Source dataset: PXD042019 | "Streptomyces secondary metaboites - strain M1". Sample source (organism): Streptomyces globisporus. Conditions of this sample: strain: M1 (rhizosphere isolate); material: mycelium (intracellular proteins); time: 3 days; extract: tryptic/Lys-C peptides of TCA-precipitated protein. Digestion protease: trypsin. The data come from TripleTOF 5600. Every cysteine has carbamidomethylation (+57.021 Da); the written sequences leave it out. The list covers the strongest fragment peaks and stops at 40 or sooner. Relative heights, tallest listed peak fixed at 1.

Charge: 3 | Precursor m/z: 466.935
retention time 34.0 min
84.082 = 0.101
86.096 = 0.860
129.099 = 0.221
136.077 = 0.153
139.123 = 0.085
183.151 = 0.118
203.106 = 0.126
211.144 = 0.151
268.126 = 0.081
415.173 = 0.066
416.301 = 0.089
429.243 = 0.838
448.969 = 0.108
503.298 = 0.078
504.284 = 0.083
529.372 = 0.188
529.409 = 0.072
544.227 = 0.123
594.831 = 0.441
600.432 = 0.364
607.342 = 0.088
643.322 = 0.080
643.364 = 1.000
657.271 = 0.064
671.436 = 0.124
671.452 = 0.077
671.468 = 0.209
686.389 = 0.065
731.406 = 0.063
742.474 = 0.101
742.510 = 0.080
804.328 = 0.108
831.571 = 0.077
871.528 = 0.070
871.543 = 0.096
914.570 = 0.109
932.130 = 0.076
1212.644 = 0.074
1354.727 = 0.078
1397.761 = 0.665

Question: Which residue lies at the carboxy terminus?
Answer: Lysine (K).

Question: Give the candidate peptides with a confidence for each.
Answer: IPSTEEAAALLRK 99%

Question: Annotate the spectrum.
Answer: {"imm K-NH3": 84.082, "imm L/I": 86.096, "a2": 183.151, "b2": 211.144, "y3": 416.301, "y12^3+": 429.243, "y4": 529.372, "int(PSTEE)": 544.227, "y11^2+": 594.831, "y12^2+": 643.364, "y6": 671.452, "y8": 871.543}